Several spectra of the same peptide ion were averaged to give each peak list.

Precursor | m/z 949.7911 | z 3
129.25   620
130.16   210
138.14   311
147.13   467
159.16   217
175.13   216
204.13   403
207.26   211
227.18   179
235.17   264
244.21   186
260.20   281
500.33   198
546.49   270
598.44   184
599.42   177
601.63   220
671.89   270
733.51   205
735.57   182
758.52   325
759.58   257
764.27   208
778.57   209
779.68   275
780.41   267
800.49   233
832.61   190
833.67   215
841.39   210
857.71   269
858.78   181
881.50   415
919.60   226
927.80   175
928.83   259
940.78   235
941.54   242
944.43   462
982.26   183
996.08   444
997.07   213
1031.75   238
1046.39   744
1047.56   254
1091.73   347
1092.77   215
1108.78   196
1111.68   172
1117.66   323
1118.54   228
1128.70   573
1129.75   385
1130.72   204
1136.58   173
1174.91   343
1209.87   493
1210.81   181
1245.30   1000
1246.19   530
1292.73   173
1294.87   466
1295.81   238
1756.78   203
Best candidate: RLTEWNMDSGTSMSC(cam)PHVSGIAAVIK
P(correct): 0.99
Runners-up: none in contention
Theoretical neutral mass: 2846.3514 Da
Bond coverage: 13 of 25
Ions assigned:
147.13,y_1
260.20,y_2
758.52,y_8
1091.73,y_11
546.49,y_11 2+
735.57,y_14 2+
601.63,y_18 3+
1174.91,y_22 2+
500.33,b_4
800.49,b_6
1046.39,b_8
1756.78,b_15
927.80,b_16 2+
996.08,b_17 2+
1117.66,b_20 2+
1209.87,b_22 2+
1245.30,b_23 2+
1294.87,b_24 2+
129.25,a_1 or y_1-H2O
159.16,W immonium
1047.56,b_8 M+1
1092.77,y_11 M+1

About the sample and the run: Taxon: Zea mays. The method of fragmentation was HCD. The fragment scans are low resolution (about ±0.5 m/z).